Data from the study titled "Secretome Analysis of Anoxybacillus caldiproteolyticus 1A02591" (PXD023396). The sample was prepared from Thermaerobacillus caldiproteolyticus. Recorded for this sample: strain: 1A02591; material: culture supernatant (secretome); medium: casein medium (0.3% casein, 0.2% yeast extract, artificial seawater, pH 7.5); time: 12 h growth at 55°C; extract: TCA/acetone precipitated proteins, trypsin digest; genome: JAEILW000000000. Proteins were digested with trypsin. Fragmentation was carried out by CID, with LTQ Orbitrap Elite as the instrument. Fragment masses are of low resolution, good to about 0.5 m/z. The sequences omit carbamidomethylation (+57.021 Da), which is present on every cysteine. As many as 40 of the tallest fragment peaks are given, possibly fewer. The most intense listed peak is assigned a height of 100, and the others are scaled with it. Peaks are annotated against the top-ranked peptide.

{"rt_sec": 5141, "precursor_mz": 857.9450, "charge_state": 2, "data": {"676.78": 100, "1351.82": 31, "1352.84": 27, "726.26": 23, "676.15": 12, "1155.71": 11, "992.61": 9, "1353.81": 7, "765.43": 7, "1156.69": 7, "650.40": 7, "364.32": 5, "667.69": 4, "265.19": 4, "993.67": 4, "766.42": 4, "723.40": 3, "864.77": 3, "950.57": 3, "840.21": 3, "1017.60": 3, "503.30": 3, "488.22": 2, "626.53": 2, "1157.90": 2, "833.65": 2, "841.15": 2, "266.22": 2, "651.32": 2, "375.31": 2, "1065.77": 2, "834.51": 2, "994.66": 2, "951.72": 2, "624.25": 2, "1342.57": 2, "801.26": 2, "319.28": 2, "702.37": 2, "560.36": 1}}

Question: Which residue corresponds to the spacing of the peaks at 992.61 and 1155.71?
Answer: The gap comes to 163.10. The residue that fits is tyrosine (Y), residue mass 163.06.

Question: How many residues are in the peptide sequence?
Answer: Peptide length = 14 residues.

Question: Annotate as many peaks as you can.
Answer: {"375.31": "y3", "503.30": "y4", "650.40": "y5", "765.43": "y6", "992.61": "y8", "1155.71": "y9", "1351.82": "y11", "676.78": "y11^2", "726.26": "y12^2", "265.19": "b2", "364.32": "b3", "560.36": "b5", "723.40": "b6", "950.57": "b8", "651.32": "y5+i", "766.42": "y6+i", "951.72": "b8+i", "993.67": "y8+i", "1156.69": "y9+i", "1352.84": "y11+i"}

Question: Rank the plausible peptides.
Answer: TYVPVYQVDFQSLR
Confidence in the match: 99%